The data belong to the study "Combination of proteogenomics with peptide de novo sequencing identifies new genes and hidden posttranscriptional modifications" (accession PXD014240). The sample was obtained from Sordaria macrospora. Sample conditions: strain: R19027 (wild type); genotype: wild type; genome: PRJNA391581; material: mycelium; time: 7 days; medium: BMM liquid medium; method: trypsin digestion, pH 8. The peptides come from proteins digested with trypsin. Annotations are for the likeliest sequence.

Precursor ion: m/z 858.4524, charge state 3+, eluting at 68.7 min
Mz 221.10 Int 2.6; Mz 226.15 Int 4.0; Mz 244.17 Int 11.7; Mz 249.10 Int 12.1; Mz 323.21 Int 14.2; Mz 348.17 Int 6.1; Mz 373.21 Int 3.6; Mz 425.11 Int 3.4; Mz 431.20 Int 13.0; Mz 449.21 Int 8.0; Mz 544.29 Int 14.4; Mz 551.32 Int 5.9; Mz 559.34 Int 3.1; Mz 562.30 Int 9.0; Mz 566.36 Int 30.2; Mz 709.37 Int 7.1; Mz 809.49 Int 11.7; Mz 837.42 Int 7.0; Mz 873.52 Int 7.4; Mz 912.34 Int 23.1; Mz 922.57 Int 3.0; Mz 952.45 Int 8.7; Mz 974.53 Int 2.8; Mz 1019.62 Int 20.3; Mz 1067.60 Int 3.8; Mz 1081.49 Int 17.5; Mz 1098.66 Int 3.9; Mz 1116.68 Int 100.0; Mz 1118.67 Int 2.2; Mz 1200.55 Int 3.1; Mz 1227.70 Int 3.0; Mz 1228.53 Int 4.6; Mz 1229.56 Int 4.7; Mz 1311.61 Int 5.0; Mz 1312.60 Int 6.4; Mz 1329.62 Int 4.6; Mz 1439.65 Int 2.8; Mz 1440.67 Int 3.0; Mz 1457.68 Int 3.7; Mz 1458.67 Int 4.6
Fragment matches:
a_2	221.10
y_2-H2O	226.15
y_2	244.17
b_2	249.10
int. PPK	323.21
b_3	348.17
b_4-H2O	431.20
b_4	449.21
b_5-H2O	544.29
int. PPIGSV	551.32
b_5	562.30
y_5	566.36
b_6	709.37
y_8	809.49
b_7	837.42
y_9	922.57
b_8	952.45
y_10	1019.62
b_9	1081.49
y_11-H2O	1098.66
y_11	1116.68
y_12-NH3	1227.70
b_11-H2O	1311.61
b_11	1329.62
b_12-H2O	1439.65
b_12	1457.68
b_12 isotope	1458.67
Assignment: [-17.0265]-QHVTIFQDEFTQPPIGSVPPKPK
Confidence: secure, 99%
Other possibilities: none
Elemental formula: C120H181N29O34 | Matched intensity: 82% | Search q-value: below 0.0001 | Source protein: Uncharacterized protein (SMACR_01642, A0A8S9A276) | Residues: 102-124 | Protein's organism: Sordaria macrospora | Neutral mass: 2572.335 Da